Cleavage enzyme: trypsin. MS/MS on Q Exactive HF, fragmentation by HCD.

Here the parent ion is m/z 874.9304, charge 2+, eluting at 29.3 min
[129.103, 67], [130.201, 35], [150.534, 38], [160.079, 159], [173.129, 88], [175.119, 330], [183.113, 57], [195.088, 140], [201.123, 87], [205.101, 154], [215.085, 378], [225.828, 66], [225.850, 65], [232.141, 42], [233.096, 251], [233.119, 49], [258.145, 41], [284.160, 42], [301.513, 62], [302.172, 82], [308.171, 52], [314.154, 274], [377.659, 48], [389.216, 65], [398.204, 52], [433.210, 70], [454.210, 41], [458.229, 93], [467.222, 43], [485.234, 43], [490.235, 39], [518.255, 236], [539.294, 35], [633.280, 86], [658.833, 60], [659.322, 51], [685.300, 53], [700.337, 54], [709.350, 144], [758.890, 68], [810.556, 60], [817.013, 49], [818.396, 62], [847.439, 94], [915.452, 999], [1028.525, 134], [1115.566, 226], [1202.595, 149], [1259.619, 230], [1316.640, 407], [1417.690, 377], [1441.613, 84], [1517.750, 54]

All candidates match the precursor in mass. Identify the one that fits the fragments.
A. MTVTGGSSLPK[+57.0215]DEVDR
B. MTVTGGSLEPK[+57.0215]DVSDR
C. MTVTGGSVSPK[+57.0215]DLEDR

A, i.e. MTVTGGSSLPK[+57.0215]DEVDR.

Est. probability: 85%
Marked peaks: TV-CO internal at 173.129; y1 at 175.119; TV-H2O internal at 183.113; TV internal at 201.123; a2 at 205.101; b2-H2O at 215.085; b2 at 233.096; VTG internal at 258.145; TVT-H2O internal at 284.160; TVT internal at 302.172; b3-H2O at 314.154; y3 at 389.216; PK[+57.0215]D internal at 398.204; b4 at 433.210; b5 at 490.235; y4 at 518.255; y5 at 633.280; y12^2 at 658.833; y13-H2O^2 at 700.337; y13^2 at 709.350; y14^2 at 758.890; y6 at 818.396; y7 at 915.452; y8 at 1028.525; y9 at 1115.566; y10 at 1202.595; y11 at 1259.619; y12 at 1316.640; y13 at 1417.690